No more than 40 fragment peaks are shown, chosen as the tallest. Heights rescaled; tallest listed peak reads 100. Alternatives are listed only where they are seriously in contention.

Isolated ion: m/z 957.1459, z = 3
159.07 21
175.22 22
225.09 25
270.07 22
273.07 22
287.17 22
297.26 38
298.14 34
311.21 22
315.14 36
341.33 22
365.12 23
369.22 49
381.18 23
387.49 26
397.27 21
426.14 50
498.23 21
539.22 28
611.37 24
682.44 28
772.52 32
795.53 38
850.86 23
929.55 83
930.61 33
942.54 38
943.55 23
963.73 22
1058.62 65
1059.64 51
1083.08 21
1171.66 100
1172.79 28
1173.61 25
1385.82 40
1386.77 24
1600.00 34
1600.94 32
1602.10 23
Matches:
  QE[Carbamidomethyl]AGLGSLFYFTLDVLETGC[Carbamidomethyl]HVLSR 30%
  [Carbamidomethyl]-QEAGLGSLFYFTLDVLETGC[Carbamidomethyl]HVLSR 10%
Observed mass: 2868.416 Da
Assigned peaks (top candidate):
- y1, 175.22
- y5, 611.37
- y8, 929.55
- y9, 1058.62
- y10, 1171.66
- y12, 1385.82
- y20^3, 772.52
- b2, 315.14
- b2-H2O, 297.26
- b3-NH3, 369.22
- b5-NH3, 539.22
- b7-H2O, 682.44
- b8-H2O, 795.53
- b9-H2O, 942.54
- a2, 287.17
- y14 or b14, 1600.00
- y8+i, 930.61
- y9+i, 1059.64
- y10+i, 1172.79
- y12+i, 1386.77

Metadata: The digestion used trypsin. The fragments were produced by HCD. Low-resolution MS/MS; allow 0.5 m/z on fragment masses.